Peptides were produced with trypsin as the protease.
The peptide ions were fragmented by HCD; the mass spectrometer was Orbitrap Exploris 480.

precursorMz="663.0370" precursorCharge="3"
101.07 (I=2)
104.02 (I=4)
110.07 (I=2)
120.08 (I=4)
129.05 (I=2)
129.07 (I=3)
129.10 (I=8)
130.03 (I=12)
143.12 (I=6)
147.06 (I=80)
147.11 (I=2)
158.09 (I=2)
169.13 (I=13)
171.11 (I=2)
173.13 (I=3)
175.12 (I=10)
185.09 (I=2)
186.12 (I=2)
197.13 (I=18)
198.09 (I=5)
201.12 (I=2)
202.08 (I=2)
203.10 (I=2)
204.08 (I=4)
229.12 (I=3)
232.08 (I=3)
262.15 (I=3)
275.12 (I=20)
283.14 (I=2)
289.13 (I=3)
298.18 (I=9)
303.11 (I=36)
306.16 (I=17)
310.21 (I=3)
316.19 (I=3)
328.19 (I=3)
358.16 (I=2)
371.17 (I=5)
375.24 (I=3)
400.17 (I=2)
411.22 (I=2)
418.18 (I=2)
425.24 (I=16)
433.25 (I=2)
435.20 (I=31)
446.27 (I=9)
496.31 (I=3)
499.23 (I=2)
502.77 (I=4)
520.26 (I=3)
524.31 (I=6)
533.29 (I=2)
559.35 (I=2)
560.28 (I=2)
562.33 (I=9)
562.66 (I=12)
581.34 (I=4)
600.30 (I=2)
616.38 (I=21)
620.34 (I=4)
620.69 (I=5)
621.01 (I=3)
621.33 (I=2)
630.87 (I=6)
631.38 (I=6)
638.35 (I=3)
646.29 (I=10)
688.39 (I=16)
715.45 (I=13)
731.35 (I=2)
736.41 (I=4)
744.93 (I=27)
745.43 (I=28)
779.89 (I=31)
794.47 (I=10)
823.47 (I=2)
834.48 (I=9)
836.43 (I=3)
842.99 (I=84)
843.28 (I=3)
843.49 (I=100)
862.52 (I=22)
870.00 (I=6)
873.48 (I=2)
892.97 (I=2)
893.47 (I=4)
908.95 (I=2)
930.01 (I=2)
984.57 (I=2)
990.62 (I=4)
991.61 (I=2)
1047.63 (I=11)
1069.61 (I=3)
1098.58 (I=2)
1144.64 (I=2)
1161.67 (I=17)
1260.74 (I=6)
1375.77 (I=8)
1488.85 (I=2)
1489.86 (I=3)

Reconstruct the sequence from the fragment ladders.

At charge 3+, a precursor m/z of 663.0370 gives a neutral mass of 1986.089 Da.

From the C-terminus, the y series, with water plus one proton (19.018) as its origin:
y1 175.12: +156.10 = R
y2 262.15: +87.03 = S
y3 375.24: +113.09 = L/I
y4 446.27: +71.03 = A
y5 559.35: +113.08 = L/I
y6 616.38: +57.03 = G
y7 715.45: +99.07 = V
y8 862.52: +147.07 = F
y9 990.62: +128.10 = K
y10 1047.63: +57.01 = G
y11 1161.67: +114.04 = N
y12 1260.74: +99.07 = V
y13 1375.77: +115.03 = D
y14 1488.85: +113.08 = L/I
Beyond the last y ion, up to the whole peptide (MH+): 498.25 = a gap (residues unknown)

b ladder as read from the N-terminus, with a proton (1.007) as the base:
b ion 129.07: +128.06 = maybe Q, or A + G; order not shown
b ion 303.11: +174.04 = maybe A + C; order not shown
b ion 400.17: +97.06 = P
b ion 499.23: +99.06 = V

Together the steps give <gap 128.06><gap 174.04>PVLDVNGKFVGLALSR, with each open stretch written as its mass. L = Leu or Ile.

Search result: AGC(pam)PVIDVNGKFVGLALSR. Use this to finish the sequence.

Gap 128.06 -> AG (128.059)
Gap 174.04 -> C(pam) (174.046)
Calculated mass 1986.072 Da; observed 1986.089 Da.

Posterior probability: 90%
Fragment annotation:
  101.07 a(2)
  120.08 Imm-F
  129.07 b(2)
  143.12 internal-GL-CO
  158.09 y(1)-NH3
  169.13 internal-PV-CO
  171.11 internal-GL
  173.13 internal-LS-CO
  175.12 y(1)
  186.12 internal-GK
  197.13 internal-PV
  201.12 internal-LS
  204.08 internal-GC(pam)-CO
  229.12 internal-ID
  232.08 internal-GC(pam)
  262.15 y(2)
  275.12 a(3)
  303.11 b(3)
  310.21 internal-PVI
  328.19 internal-VID
  371.17 internal-C(pam)PV
  375.24 y(3)
  400.17 b(4)
  425.24 internal-PVID
  446.27 y(4)
  499.23 b(5)
  524.31 internal-PVIDV
  559.35 y(5)
  562.33 y(16)+++
  562.66 y(16)+++ isotope
  581.34 y(11)++
  616.38 y(6)
  630.87 y(12)++
  631.38 y(12)++ isotope
  638.35 internal-PVIDVN
  688.39 y(13)++
  715.45 y(7)
  736.41 y(14)-NH3++
  744.93 y(14)++
  745.43 y(14)++ isotope
  794.47 y(15)++
  834.48 y(16)-NH3++
  842.99 y(16)++
  843.49 y(16)++ isotope
  862.52 y(8)
  930.01 y(17)++
  990.62 y(9)
  1047.63 y(10)
  1144.64 y(11)-NH3
  1161.67 y(11)
  1260.74 y(12)
  1375.77 y(13)
  1488.85 y(14)